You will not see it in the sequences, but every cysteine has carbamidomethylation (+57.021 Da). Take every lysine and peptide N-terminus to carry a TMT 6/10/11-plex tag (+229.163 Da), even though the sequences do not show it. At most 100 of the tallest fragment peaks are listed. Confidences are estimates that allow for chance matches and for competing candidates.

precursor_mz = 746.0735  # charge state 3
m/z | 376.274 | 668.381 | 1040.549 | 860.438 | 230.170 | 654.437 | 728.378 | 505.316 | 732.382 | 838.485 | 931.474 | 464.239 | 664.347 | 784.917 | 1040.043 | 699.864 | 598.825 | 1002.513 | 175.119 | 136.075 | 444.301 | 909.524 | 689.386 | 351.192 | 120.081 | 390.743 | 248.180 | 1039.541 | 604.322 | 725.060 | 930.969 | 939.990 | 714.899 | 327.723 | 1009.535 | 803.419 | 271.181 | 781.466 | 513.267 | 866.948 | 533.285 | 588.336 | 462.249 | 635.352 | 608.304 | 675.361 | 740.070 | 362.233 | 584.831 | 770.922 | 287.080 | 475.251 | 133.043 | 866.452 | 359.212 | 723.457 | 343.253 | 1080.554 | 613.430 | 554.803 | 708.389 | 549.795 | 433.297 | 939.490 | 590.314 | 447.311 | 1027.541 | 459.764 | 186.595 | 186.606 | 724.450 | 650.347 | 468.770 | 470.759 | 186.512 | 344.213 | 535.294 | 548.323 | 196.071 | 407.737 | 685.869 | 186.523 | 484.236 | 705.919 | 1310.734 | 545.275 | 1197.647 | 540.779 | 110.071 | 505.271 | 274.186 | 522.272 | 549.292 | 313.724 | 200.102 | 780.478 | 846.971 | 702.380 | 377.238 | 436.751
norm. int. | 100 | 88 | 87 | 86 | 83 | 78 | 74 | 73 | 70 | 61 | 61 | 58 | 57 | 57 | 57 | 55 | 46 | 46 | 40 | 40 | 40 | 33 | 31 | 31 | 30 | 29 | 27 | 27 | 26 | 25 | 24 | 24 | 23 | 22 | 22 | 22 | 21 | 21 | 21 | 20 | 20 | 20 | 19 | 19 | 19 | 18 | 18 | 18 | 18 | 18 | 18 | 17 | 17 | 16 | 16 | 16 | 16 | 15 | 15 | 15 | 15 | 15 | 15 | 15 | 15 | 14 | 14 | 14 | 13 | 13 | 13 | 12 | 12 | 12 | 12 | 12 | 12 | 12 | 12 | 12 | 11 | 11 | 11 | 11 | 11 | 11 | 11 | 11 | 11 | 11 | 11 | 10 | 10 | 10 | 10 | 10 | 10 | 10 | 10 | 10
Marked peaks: 376.27 y1 +K; 505.32 y2 +E; 668.38 y3 +Y; 781.47 y4 +L; 838.49 y5 +G; 909.52 y6 +A; 359.21 b1 +E; 545.28 b3 +GE; 351.19 b4(2+) +R; 464.24 b6(2+) +PE; 549.29 b8(2+) +GL; 598.83 b9(2+) +V; 664.35 b10(2+) +M; 699.86 b11(2+) +A; 728.38 b12(2+) +G; 784.92 b13(2+) +L; 866.45 b14(2+) +Y; 930.97 b15(2+) +E; 484.24 b7-17(2+); 1080.55 b8-17; 540.78 b8-17(2+); 590.31 b9-17(2+); 740.07 precursor-18(3+); 136.08 Y immonium; 230.17 intact tag; 866.95 b14(2+) iso1
First choice: EGERPEGLVMAGLYEK, almost certain
Modifications: only the fixed ones
Elemental formula: C93[13C]8H164N22[15N]2O30S
Bond coverage: 12 of 15
Order not shown by the fragments: G2-E3, P5-E6, G7-L8

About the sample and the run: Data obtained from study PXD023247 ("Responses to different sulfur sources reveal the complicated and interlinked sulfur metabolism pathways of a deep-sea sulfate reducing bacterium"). The sample comes from Oceanidesulfovibrio marinus. Recorded for this sample: run type: fraction series; strain: CS1; material: cells. The digest was prepared with trypsin. Fragment spectra were generated by HCD and measured on Q Exactive Plus.